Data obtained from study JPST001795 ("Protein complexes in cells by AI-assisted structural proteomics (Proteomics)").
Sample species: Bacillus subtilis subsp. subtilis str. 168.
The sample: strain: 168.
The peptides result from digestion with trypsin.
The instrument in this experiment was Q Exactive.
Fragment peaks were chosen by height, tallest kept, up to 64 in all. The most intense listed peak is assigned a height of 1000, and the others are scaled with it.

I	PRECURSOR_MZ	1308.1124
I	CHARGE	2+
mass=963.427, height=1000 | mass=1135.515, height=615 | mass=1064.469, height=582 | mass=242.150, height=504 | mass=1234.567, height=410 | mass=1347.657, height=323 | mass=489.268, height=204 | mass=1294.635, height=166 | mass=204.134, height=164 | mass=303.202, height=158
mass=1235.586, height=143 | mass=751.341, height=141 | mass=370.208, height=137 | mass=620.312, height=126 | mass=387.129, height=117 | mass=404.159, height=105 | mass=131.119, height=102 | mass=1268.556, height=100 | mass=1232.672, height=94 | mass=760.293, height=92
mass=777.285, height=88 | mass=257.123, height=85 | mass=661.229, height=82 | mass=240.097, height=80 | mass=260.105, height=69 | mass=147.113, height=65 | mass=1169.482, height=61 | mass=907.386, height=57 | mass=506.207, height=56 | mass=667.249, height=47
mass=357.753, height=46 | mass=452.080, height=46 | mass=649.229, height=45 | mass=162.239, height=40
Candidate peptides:
1) IQQGWFDFDVIVATPDM(ox)M(ox)GEVGK (low)
2) IQQGW(ox)FDFDVIVATPDM(ox)MGEVGK (very low)
Same sequence; the site is what is uncertain.
Peak identities, taking the likeliest candidate:
m/z 147.113: y1
m/z 204.134: y2
m/z 242.150: b2
m/z 303.202: y3
m/z 370.208: b3
m/z 489.268: y5
m/z 506.207: int(GWFD)